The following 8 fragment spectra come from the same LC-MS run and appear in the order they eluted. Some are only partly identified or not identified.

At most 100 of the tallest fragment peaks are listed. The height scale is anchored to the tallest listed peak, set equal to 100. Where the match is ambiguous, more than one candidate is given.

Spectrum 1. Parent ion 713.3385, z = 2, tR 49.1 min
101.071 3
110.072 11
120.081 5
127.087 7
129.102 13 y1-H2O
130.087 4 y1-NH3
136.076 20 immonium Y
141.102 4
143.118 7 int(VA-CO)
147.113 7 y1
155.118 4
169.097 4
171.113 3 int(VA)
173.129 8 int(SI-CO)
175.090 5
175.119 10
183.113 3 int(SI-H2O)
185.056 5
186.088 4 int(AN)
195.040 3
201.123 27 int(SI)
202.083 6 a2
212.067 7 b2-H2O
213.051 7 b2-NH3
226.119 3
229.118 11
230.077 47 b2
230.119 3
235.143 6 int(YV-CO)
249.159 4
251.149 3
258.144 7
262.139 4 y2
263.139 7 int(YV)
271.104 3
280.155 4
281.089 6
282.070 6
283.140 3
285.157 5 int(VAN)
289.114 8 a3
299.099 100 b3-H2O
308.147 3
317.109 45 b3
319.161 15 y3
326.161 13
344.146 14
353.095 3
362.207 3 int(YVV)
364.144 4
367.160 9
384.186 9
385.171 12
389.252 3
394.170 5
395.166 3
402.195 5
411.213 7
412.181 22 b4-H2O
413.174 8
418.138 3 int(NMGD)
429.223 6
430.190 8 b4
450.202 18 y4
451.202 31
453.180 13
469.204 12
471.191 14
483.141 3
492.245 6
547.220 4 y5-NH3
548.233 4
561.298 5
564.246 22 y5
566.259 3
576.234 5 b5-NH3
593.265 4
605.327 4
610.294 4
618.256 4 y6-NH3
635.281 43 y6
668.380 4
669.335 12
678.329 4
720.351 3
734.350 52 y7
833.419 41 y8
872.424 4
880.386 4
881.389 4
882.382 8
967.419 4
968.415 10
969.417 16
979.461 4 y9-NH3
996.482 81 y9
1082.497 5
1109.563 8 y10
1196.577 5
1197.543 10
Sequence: NN[+0.9840]SIYVVANMGDK, fair; alternatively N[+0.9840]NSIYVVANMGDK, speculative
The peaks do not settle the modification site.
Neutral mass: 1424.662 Da

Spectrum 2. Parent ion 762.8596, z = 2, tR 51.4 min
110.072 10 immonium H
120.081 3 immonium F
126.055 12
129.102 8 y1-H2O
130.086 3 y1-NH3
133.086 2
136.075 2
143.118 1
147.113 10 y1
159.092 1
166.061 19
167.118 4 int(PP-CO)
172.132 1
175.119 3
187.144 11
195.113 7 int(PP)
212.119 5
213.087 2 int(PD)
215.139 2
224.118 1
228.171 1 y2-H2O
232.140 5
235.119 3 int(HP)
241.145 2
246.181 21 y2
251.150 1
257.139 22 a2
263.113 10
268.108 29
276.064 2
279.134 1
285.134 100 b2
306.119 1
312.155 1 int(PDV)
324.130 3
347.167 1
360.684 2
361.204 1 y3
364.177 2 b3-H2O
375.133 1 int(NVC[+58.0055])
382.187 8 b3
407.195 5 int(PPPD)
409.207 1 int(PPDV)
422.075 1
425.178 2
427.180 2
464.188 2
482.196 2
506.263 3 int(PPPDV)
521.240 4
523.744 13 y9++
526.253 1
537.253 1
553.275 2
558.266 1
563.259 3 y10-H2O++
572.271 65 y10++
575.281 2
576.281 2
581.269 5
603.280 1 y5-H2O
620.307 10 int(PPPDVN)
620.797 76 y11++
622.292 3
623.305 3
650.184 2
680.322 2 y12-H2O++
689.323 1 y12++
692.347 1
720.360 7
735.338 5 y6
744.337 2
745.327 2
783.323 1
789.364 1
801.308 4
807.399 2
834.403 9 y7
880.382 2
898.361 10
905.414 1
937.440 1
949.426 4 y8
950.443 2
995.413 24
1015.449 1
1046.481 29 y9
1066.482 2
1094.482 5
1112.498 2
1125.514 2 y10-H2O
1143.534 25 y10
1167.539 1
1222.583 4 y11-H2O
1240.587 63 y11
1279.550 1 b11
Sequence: FHPPPDVNVC[+58.0055]DVK, good
Neutral mass: 1523.705 Da

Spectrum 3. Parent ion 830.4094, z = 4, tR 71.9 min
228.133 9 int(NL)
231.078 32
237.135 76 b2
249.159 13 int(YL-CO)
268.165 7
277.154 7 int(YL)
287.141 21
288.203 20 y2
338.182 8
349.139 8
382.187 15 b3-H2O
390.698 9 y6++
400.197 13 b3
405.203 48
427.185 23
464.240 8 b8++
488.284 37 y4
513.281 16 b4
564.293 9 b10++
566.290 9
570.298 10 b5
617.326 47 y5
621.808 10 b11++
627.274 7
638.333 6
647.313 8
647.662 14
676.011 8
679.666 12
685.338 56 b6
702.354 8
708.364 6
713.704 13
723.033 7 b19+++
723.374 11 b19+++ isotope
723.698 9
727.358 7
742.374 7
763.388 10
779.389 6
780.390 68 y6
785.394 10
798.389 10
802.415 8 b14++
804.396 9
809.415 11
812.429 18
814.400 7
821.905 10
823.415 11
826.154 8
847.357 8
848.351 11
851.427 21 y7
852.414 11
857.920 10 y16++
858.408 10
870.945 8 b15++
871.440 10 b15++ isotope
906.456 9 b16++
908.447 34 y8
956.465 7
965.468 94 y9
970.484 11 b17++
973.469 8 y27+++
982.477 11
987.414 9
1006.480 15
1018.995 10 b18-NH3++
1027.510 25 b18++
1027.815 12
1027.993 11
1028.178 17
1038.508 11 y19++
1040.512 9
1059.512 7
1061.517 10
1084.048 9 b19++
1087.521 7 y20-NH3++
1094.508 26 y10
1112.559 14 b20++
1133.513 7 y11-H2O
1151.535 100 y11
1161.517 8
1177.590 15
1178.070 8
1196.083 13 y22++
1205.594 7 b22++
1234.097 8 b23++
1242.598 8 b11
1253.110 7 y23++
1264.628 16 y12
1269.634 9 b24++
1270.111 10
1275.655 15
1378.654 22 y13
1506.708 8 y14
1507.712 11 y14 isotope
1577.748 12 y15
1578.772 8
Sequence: HVYLGDKNSLN[+0.9840]LTFHAQNLGEGGAYEAELR picked at isotope +1, good
Mods: deamidation on N11 | Bonds covered: 23 of 29 | Neutral mass: 3317.608 Da (M+1 peak)

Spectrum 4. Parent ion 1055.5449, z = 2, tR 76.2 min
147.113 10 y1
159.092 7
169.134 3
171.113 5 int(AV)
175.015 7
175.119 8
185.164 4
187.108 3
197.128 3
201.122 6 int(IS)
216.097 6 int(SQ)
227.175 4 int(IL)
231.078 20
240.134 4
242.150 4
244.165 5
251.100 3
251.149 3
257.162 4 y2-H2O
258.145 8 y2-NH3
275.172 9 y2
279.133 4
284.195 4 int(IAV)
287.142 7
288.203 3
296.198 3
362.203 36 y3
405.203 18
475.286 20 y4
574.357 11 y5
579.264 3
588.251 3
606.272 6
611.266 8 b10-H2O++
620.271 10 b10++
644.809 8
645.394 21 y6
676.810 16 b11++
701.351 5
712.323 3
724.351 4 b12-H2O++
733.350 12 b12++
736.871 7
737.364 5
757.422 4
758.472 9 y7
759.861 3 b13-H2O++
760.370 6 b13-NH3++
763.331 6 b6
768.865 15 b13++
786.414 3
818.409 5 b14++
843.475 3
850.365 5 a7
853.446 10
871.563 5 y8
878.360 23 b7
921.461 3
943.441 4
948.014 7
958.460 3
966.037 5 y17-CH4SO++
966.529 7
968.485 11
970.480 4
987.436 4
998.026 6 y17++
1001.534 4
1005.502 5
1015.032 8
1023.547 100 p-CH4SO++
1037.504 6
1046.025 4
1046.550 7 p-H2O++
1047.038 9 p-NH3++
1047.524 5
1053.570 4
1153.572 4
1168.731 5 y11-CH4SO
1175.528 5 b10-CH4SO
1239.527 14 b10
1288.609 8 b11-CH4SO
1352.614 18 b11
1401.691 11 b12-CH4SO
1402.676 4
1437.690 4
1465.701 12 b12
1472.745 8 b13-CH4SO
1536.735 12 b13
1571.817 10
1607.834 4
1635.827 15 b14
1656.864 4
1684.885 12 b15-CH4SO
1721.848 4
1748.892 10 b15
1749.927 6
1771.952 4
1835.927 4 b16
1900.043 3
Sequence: N[+0.9840]RSEFQN[+0.9840]M[+15.9949]TILIAVISQK, firm
Mods: deamidation on N1, deamidation on N7 and oxidation on M8 | Bonds covered: 11 of 17 | Neutral mass: 2109.075 Da

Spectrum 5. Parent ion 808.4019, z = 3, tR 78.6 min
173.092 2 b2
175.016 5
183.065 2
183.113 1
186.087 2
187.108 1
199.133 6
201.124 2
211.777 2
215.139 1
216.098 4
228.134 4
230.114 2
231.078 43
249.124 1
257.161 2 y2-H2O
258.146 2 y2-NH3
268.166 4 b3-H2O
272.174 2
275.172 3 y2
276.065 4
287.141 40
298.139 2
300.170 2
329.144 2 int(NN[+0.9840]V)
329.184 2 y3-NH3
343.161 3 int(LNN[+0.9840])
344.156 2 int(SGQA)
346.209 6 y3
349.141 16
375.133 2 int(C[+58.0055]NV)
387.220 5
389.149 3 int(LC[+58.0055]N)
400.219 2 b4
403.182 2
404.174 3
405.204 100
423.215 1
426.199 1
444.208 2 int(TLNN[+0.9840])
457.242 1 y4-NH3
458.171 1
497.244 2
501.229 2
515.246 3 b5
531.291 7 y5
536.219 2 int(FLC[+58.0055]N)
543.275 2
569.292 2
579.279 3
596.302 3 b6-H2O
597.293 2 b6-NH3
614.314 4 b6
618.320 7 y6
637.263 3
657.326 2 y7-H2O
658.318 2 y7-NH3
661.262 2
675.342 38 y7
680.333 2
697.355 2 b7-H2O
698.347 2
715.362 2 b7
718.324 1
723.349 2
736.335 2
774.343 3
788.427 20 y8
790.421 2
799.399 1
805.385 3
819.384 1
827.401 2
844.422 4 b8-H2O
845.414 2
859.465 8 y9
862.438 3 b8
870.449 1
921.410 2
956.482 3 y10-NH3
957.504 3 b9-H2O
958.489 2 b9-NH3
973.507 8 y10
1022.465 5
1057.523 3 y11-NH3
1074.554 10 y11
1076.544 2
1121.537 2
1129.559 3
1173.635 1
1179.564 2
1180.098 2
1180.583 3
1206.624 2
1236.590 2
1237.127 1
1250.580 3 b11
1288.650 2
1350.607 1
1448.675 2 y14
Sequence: ATLNN[+0.9840]VTFLC[+58.0055]NVTNALGSGQAQK, fair; alternatively ATLN[+0.9840]NVTFLC[+58.0055]NVTNALGSGQAQK, speculative
The peaks do not settle the modification site.
Neutral mass: 2422.184 Da

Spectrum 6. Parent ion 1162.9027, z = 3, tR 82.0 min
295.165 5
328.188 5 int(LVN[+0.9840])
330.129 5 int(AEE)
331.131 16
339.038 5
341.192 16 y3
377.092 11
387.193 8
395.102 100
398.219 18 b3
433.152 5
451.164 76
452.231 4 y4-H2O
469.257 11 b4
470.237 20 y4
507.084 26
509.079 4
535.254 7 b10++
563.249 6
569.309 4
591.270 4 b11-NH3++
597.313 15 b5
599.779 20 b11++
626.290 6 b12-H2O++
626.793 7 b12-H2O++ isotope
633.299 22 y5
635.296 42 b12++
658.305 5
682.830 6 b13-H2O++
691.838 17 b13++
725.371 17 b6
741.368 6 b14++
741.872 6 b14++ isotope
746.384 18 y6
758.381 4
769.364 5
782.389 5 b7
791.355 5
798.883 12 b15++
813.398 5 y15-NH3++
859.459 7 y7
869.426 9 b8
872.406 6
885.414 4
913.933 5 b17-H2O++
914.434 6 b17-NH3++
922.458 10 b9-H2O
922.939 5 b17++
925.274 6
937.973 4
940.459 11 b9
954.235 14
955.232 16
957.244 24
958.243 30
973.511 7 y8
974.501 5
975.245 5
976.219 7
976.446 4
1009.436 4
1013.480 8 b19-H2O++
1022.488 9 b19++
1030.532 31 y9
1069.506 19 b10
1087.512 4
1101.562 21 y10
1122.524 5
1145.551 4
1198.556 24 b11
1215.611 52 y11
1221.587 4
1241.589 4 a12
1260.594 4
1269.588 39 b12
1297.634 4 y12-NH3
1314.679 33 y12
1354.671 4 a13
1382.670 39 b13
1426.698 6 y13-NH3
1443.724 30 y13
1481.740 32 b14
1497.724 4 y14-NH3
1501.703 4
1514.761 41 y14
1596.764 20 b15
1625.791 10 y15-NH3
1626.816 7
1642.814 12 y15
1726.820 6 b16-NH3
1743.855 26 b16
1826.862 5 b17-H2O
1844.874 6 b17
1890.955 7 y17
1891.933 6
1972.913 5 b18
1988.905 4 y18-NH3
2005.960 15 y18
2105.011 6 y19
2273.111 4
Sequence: LFHAQQGSAEEALVN[+0.9840]FTQAEVNAGNILYEHGK, firm
Mods: deamidation on N15 | Bonds covered: 27 of 31 | Neutral mass: 3485.686 Da

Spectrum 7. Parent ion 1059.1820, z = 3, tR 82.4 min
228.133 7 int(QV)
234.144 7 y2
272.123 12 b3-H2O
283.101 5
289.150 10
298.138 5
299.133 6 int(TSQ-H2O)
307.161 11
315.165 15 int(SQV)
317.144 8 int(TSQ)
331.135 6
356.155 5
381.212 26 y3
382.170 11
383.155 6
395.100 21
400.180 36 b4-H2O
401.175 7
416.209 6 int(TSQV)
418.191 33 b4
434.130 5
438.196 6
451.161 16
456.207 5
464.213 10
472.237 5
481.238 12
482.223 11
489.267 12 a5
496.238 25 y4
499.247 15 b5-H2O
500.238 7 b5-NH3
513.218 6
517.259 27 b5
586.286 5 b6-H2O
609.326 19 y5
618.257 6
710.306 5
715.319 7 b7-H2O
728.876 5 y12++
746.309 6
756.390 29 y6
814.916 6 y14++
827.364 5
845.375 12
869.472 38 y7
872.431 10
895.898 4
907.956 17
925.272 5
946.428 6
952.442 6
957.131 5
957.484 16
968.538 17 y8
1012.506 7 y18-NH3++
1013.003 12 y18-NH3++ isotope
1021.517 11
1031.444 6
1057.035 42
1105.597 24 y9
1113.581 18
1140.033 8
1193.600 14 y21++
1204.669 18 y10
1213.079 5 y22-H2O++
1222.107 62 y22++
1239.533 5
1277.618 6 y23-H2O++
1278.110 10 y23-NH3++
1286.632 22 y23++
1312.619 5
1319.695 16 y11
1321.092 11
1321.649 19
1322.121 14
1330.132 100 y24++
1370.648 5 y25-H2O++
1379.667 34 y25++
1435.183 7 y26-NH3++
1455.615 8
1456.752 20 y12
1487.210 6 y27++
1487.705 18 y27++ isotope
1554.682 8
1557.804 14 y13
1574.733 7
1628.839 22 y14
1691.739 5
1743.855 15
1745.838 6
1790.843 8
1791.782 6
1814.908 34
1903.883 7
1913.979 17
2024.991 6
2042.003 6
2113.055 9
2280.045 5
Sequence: TTSQVSEGC[+58.0055]IAQVANATHDVHVLFLDFSK, good
Neutral mass: 3174.524 Da

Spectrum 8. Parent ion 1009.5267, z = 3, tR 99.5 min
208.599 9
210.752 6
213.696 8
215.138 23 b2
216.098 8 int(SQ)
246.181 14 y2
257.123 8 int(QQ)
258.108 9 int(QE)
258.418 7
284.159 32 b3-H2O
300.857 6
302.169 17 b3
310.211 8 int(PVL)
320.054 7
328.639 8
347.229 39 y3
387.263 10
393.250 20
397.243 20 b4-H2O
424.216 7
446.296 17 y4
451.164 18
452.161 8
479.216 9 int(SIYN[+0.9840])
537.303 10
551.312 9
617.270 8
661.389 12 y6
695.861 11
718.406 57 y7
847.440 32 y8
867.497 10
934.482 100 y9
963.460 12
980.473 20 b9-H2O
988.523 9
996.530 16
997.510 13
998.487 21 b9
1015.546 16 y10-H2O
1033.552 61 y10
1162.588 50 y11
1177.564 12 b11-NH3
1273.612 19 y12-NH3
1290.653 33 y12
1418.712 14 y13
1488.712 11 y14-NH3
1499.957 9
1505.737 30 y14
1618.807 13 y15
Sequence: TLSIYN[+0.9840]FSAPVLTLSQQEVSEGSQVTVK, good
Mods: deamidation on N6 | Bonds covered: 16 of 27 | Neutral mass: 3025.558 Da

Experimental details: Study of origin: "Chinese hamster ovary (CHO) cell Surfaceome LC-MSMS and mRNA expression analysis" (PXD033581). The material is from Cricetulus griseus. Sample conditions: strain: CHO cells; material: cells; extract: cell surface capture N-glycopeptides (biotin hydrazide, streptavidin, PNGaseF release). The enzyme used for digestion was trypsin. The spectra were recorded on Q Exactive HF-X.